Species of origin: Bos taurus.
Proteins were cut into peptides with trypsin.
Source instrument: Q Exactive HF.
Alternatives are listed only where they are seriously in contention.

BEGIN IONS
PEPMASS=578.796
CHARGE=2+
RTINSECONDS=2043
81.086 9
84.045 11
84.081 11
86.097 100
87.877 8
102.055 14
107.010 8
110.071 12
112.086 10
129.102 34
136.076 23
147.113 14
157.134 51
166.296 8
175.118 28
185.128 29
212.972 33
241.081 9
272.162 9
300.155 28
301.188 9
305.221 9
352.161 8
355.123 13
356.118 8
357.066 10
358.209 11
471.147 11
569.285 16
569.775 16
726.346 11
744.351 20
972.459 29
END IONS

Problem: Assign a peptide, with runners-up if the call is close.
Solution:
1. LADLEQEGGPK [firm]

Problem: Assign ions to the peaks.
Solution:
mz,ion
84.045,E-H2O immonium
84.081,K-NH3 immonium
86.097,L/I immonium
102.055,E immonium
129.102,y1-H2O
147.113,y1
157.134,a2
185.128,b2
272.162,a3
300.155,b3
301.188,y3
358.209,y4
726.346,y7-H2O
744.351,y7
972.459,y9

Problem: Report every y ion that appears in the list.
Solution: y1, y3, y4, y7 and y9.